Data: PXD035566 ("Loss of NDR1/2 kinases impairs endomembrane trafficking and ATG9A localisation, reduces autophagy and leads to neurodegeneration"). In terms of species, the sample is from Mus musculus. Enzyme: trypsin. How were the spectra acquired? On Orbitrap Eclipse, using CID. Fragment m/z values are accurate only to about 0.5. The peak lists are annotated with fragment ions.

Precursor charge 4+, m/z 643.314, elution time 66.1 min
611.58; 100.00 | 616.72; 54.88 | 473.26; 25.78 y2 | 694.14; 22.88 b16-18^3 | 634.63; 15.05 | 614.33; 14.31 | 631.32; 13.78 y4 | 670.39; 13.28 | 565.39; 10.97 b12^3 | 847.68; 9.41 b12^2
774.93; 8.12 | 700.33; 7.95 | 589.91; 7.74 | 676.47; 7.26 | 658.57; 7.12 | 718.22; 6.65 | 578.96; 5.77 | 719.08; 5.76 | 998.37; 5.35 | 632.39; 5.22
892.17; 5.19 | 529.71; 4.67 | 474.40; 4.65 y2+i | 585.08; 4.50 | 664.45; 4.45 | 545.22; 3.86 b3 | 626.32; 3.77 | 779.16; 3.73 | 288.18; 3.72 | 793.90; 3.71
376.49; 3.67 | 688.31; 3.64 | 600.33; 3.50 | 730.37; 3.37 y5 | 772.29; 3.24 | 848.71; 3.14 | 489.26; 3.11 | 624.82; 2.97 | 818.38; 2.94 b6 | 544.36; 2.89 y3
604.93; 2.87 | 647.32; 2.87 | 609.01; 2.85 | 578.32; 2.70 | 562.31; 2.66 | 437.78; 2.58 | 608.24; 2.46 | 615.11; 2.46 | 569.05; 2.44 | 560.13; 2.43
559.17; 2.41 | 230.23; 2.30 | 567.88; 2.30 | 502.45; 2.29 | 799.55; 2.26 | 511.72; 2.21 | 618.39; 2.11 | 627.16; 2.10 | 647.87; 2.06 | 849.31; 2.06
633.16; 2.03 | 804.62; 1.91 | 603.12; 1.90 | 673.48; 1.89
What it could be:
#1 (+229.16)-AEDSGEYH(+15.99)C(+57.02)VYHFVSAPK(+229.16), 0.70
#2 anything else, 0.30